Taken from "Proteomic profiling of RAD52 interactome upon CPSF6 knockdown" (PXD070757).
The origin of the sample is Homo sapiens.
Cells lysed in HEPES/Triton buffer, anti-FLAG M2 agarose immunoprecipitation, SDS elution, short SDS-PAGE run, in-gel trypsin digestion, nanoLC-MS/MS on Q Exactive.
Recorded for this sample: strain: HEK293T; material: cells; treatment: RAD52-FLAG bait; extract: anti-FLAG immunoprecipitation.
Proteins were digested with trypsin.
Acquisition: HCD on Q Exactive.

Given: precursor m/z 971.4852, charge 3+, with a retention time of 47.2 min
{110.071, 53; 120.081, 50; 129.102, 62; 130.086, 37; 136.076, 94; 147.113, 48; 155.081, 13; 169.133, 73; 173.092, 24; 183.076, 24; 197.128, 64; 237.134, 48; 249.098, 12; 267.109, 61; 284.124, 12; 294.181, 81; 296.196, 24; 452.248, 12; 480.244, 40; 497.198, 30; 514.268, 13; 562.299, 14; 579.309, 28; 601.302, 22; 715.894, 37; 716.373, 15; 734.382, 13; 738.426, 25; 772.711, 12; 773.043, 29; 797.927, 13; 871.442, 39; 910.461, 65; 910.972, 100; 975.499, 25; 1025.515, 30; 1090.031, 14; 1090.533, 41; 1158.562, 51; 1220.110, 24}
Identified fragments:
y(1): 147.113
y(2): 294.181
y(4): 514.268
y(5): 601.302
y(17)^2: 910.461
y(19)^2: 1025.515
y(20)^2: 1090.031
y(21)^2: 1158.562
b(7): 734.382
y(1)-18: 129.102
y(1)-17: 130.086
b(2)-18: 183.076
b(3)-18: 284.124
b(5)-18: 480.244
b(6)-18: 579.309
b(7)-18: 716.373
b(24)-17^2: 1220.110
a(2): 173.092
int. PV-28: 169.133
int. PV: 197.128
int. VH: 237.134
int. HE-18: 249.098
int. HE: 267.109
int. PVV: 296.196
int. HETE: 497.198
int. PVVHE: 562.299
immonium H: 110.071
immonium F: 120.081
immonium Y: 136.076
Sequences that fit:
1) EATPVVHETEPESGSQPRPAVLSGYFK	90%
Chemical formula: C129H198N34O43
Theoretical neutral mass: 2911.4352 Da
Share of listed intensity explained: 76%
Bonds covered: 8 of 26
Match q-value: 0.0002
Neutral mass: 2911.434 Da
Order not shown by the fragments: E1-V6, T9-E10, P11-L22, G24-Y25